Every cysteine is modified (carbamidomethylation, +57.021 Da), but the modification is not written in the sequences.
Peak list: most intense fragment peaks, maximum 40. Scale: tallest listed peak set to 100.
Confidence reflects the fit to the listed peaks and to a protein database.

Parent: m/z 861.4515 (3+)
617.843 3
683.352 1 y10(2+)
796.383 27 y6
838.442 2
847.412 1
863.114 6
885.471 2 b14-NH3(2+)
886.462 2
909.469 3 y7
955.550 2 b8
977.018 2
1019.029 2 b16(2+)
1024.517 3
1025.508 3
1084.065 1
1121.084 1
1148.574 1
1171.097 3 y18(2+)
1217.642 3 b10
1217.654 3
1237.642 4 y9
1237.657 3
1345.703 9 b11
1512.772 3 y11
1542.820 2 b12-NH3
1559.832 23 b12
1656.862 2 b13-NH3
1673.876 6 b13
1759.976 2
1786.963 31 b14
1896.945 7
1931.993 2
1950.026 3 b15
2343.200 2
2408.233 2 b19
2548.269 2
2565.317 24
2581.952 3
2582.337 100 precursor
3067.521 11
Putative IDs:
1) LQTLKEELDFQK(hib)NIYSEELR [very likely]
PTMs: hydroxyisobutyrylation on K12
Theoretical neutral mass: 2581.3275 Da
Matched intensity: 73%
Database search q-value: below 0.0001
Protein: Prelamin-A/C (Lmna, P48678)
Residues: 197-216
Organism: Mus musculus
Observed mass: 2581.333 Da

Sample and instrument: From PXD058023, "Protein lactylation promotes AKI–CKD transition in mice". Sample source (organism): Mus musculus. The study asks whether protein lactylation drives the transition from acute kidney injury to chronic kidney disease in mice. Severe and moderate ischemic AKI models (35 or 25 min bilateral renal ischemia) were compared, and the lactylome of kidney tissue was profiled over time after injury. Experimental condition: material: kidney. Enzyme: trypsin. Tandem mass spectra were obtained on timsTOF Pro. The software merged each recognised isotope cluster into one peak at charge 1.